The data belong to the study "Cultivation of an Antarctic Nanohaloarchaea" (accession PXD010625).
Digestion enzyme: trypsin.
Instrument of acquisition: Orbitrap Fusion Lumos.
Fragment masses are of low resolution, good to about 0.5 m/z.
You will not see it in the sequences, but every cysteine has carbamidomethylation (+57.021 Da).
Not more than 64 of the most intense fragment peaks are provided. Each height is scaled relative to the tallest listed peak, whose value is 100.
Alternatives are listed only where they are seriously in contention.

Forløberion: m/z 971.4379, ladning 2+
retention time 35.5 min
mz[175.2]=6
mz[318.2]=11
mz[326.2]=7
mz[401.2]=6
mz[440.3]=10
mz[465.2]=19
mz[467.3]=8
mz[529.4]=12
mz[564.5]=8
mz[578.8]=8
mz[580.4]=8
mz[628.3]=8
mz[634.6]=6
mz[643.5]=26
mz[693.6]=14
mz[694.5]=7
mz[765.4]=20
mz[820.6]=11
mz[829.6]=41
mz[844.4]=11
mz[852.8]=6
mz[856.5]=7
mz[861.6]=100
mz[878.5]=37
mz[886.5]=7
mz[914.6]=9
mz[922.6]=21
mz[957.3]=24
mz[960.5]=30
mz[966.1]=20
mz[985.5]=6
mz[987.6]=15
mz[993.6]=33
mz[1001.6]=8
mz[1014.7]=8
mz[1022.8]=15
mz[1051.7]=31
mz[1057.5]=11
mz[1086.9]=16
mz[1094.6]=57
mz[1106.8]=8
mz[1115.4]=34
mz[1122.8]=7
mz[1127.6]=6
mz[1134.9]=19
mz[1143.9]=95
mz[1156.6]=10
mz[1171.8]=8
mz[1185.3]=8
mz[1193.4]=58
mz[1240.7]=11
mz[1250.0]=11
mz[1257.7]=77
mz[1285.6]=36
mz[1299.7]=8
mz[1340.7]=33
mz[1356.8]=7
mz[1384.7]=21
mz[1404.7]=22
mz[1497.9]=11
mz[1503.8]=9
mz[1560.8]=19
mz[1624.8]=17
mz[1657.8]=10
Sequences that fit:
* GYPGYM[Oxidation]YTDLANLYER [very strong]
PTMs: oxidation on M6
Calculated monoisotopic mass: 1940.8615 Da
Precursor error: -0.1 ppm
Share of listed intensity explained: 32%
Backbone bonds with an ion: 11 of 15
Residues whose order the peaks leave open: G1-Y2, G4-Y5, A11-N12, Y14-E15
Peak identities: 175.2 -> y1; 318.2 -> b3; 467.3 -> y3; 580.4 -> y4; 765.4 -> y6; 861.6 -> y14(2+); 878.5 -> y7; 993.6 -> y8; 1094.6 -> y9; 1240.7 -> y10-NH3; 1257.7 -> y10; 1404.7 -> y11; 1624.8 -> y13